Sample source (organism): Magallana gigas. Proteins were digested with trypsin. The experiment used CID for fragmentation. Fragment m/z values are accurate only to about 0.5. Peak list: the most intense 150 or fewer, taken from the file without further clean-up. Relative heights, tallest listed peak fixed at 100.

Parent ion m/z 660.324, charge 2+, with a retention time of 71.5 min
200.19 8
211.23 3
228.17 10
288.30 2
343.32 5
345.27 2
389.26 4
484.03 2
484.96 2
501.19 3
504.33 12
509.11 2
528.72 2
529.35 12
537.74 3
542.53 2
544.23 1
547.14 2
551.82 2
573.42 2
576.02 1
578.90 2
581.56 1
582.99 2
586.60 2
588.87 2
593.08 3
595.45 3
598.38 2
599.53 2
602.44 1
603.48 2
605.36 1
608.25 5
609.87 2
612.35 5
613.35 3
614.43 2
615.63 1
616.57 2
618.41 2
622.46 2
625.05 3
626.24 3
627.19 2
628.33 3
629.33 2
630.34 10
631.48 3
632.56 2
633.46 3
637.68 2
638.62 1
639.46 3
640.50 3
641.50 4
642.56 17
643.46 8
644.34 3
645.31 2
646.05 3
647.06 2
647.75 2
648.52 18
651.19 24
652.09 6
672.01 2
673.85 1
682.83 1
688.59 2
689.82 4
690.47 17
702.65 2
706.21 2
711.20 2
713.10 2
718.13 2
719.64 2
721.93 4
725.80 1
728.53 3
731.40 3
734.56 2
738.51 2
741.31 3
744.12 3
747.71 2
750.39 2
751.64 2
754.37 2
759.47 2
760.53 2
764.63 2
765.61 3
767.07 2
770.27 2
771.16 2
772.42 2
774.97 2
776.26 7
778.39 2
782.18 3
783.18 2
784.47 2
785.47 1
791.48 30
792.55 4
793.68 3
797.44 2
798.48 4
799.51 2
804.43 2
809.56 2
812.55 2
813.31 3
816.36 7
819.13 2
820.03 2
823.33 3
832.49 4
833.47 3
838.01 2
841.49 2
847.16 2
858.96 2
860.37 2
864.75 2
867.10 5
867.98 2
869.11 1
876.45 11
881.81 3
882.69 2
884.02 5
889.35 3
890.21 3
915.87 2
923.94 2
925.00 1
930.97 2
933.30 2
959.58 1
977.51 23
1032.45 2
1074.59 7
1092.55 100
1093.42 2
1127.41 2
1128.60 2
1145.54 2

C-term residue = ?
R, arginine.

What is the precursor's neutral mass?
1318.633 Da [(m/z − 1.00728) × 2].

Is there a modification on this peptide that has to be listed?
Negative.

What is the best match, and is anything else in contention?
NIDWTWDTLR
P(correct): 0.99
Other candidates: -

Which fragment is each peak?
1092.55 y_8 | 791.48 y_6 | 651.19 prec-H2O++ | 977.51 y_7 | 690.47 y_5 | 529.35 b_4 | 504.33 y_4 | 630.34 b_5 | 228.17 b_2 | 200.19 a_2 | 816.36 b_6 | 1074.59 y_8-H2O | 612.35 b_5-H2O | 798.48 b_6-H2O | 792.55 y_6 iso1 | 389.26 y_3 | 211.23 b_2-NH3 | 631.48 b_5 iso1 | 1093.42 y_8 iso1 | 1145.54 b_9 | 799.51 b_6-H2O iso1

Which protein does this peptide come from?
non-specific serine/threonine protein kinase (A0A8W8J9V9), residues 342 to 351; it is shared, with other genes numbering 1.

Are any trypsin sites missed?
No missed cleavages.

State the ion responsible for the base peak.
Assignment for m/z 1092.55: y_8, i.e. the last 8 residues (DWTWDTLR), charge 1+.

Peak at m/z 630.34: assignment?
The signal at m/z 630.34 is annotated b_5: the first 5 residues (NIDWT), charge 1+.